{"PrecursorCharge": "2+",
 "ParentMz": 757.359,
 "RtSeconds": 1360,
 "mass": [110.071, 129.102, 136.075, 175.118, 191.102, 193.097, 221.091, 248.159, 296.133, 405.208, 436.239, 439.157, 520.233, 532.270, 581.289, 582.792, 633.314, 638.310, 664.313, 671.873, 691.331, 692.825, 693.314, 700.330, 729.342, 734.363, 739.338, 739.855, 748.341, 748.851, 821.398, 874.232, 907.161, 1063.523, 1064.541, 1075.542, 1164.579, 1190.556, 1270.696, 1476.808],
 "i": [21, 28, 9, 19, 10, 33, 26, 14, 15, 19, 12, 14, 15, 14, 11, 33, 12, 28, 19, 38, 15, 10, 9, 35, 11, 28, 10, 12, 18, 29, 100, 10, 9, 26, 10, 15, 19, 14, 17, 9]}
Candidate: GYETK(+114.04)STLDTER
Posterior probability: 0.99
Runners-up: none found
Elemental formula: C62H100N18O26; Intensity explained: 49%; Bonds covered: 9 of 11; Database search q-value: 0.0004; Observed mass: 1512.703 Da
Assignments: 136.075 Y immonium | 175.118 y_1 | 193.097 a_2 | 221.091 b_2 | 405.208 y_3 | 520.233 y_4 | 532.270 y_8 2+ | 582.792 y_9 2+ | 633.314 y_5 | 638.310 y_10-H2O 2+ | 693.314 b_5 | 734.363 y_6 | 821.398 y_7 | 1063.523 y_8 | 1164.579 y_9

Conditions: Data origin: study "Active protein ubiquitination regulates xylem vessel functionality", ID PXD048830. Derived from Arabidopsis thaliana. Enzyme: trypsin. Acquisition details: instrument Q Exactive Plus, fragmentation HCD.